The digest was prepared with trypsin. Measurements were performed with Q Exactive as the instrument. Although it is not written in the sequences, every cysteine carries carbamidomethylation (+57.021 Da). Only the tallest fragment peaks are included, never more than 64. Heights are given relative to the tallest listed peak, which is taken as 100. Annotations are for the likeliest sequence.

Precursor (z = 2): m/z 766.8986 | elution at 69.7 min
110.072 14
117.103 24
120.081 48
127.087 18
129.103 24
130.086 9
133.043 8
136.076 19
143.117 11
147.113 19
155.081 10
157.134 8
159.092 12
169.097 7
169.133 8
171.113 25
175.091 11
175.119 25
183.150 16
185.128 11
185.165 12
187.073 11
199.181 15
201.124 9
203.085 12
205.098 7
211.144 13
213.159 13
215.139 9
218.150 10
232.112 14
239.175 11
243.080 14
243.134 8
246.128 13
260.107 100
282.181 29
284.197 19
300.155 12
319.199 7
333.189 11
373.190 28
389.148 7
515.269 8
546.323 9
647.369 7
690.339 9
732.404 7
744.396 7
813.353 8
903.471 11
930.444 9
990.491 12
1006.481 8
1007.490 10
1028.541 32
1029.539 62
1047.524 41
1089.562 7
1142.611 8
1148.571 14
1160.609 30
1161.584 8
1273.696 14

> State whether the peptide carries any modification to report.
No, nothing to report.

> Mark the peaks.
147.113 = y1; 218.150 = y2; 546.323 = y6; 732.404 = y7; 903.471 = y9; 1047.524 = y11; 1160.609 = y12; 1273.696 = y13; 260.107 = b2; 373.190 = b3; 129.103 = y1-H2O; 130.086 = y1-NH3; 201.124 = y2-NH3; 232.112 = a2; 284.197 = internal IIG; 133.043 = imm C(cam); 159.092 = imm W

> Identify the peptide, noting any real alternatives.
* VCIIGSGNWGSAIAK	very high, 99%

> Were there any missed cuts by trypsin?
No missed cleavages.

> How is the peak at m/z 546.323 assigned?
Peak m/z 546.323 -> y6: the last 6 residues (GSAIAK), charge 1+.

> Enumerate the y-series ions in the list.
y1, y2, y6, y7, y9, y11, y12 and y13.

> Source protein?
Glycerol-3-phosphate dehydrogenase [NAD(+)] (PANT1444_LOCUS14174, A0A7S0EYM2), residues 33 to 47 (other genes whose proteins hold it: 1).